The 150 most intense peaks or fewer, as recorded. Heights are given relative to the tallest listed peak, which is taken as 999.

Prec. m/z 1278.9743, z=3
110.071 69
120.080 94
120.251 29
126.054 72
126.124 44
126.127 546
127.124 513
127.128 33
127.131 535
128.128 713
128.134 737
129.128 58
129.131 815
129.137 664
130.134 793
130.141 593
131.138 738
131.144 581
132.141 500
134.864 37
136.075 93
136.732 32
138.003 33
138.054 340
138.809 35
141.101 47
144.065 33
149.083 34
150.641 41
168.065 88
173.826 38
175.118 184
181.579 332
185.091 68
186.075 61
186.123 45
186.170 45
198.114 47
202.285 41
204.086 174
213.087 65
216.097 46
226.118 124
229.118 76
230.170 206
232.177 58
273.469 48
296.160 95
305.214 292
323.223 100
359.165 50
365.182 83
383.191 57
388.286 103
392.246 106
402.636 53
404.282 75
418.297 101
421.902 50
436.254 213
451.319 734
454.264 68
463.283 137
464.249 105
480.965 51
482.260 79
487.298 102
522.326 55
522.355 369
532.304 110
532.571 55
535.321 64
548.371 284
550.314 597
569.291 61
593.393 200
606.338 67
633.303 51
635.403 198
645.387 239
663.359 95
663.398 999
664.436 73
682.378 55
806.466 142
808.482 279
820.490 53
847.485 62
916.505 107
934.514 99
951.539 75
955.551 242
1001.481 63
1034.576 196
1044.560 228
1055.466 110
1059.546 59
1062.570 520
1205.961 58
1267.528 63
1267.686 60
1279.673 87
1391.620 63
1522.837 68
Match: [TMTpro]-SASLPSSQPPTSVSLFGDEDEEDSLFGSAAAK[TMTpro]
Conf.: 90%
Mods: a TMTpro tag on the N-terminus and a TMTpro tag on K32
Calculated mass: 3833.8980 Da
Error: +0.8 ppm
Matched intensity: 73%
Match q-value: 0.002
Source protein: WASH complex subunit 2 (Washc2, Q6PGL7)
Residues: 552-583
Neutral mass: 3833.901 Da
Order not shown by the fragments: P5-S6, P9-L25, G27-S28
Fragment ions: 451.32 y1; 522.36 y2; 593.39 y3; 664.44 y4; 808.48 y6; 955.55 y7; 392.25 b1; 463.28 b2; 550.31 b3; 663.40 b4; 847.49 b6; 934.51 b7; 1062.57 b8; 532.30 b3-H2O; 645.39 b4-H2O; 916.51 b7-H2O; 1044.56 b8-H2O; 635.40 a4; 1034.58 a8; 185.09 internal-PS; 216.10 internal-SQ; 226.12 internal-QP; 296.16 internal-PPT; 383.19 internal-PPTS; 482.26 internal-PPTSV; 569.29 internal-PPTSVS; 120.08 Imm-F; 305.21 whole tag; 126.12 reporter ion; 126.13 reporter ion; 127.12 reporter ion; 127.13 reporter ion; 127.13 reporter ion; 128.13 reporter ion; 128.13 reporter ion; 129.13 reporter ion; 129.13 reporter ion; 129.14 reporter ion; 130.13 reporter ion; 130.14 reporter ion; 131.14 reporter ion; 131.14 reporter ion; 132.14 reporter ion

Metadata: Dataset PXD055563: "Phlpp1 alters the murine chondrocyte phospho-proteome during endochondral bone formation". The sample comes from Mus musculus. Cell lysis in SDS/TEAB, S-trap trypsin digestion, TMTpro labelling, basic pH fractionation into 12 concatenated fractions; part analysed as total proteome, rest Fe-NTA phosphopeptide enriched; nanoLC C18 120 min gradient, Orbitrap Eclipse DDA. Experimental condition: material: chondrocytes; extract: total protein (unenriched); fraction: 11. Digest: trypsin.